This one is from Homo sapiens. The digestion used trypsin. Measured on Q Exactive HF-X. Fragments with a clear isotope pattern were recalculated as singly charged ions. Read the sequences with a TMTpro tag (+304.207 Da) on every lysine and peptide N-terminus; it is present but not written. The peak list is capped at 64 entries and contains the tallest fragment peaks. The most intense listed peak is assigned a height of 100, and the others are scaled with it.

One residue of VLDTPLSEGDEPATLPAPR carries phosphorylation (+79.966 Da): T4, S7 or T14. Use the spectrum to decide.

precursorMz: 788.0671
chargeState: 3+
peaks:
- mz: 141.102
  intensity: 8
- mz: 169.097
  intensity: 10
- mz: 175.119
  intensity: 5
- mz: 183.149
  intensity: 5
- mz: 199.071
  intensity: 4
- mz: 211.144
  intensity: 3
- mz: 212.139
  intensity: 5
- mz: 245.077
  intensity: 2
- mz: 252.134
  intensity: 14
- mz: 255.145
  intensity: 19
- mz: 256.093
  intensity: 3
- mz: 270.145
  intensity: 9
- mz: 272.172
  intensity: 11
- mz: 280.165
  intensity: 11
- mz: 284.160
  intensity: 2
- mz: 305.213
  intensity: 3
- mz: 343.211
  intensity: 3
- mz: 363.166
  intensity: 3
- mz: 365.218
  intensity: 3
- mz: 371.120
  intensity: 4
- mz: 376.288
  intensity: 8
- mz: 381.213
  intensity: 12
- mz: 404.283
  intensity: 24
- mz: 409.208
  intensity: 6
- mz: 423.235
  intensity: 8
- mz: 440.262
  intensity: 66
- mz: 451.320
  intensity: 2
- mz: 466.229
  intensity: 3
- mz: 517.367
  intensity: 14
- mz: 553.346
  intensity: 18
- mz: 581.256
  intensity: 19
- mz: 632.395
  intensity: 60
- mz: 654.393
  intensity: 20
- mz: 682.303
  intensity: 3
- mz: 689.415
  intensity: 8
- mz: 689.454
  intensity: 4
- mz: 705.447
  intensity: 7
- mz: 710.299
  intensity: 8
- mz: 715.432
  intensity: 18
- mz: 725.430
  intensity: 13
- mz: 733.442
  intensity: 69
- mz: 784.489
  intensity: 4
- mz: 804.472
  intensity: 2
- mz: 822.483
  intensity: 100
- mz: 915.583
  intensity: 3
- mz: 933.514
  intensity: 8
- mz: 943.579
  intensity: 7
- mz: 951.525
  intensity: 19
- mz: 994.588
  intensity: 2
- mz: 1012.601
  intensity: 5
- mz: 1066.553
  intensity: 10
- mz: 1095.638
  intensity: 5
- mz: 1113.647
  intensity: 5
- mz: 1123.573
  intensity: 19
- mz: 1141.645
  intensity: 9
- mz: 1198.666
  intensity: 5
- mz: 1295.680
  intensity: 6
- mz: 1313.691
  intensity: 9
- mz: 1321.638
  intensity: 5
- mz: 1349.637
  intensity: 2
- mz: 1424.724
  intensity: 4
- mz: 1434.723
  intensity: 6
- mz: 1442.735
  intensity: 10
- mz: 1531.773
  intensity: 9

The modification is on S7: VLDTPLS[Phospho]EGDEPATLPAPR. The fragment evidence, b4 at 733.442 and b6 at 943.579, agrees with S7 but not with T4. Judged by y6 at 654.393, y8 at 822.483 and y9 at 951.525, the fit is to S7 and not to T14.

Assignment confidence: near certain
Annotated peaks: internal PA-CO (141.10); internal PA (169.10); y1 (175.12); internal PL-CO (183.15); internal PL (211.14); internal DE (245.08); internal PAT-H2O (252.13); y2-NH3 (255.15); internal PAT (270.15); y2 (272.17); whole tag (305.21); y3 (343.21); a1 (376.29); b1 (404.28); y4-NH3 (423.24); y4 (440.26); b2 (517.37); y5 (553.35); b3 (632.40); y6 (654.39); a4 (705.45); b4-H2O (715.43); y7 (725.43); b4 (733.44); y8-H2O (804.47); y8 (822.48); a6 (915.58); y9-H2O (933.51); b6 (943.58); y9 (951.53); b7-H3PO4 (1012.60); y10 (1066.55); y11 (1123.57); b8-H3PO4 (1141.65); b9-H3PO4 (1198.67); b10-H3PO4 (1313.69); y13-H3PO4 (1321.64); y14-H3PO4 (1434.72); b11-H3PO4 (1442.74); y15-H3PO4 (1531.77)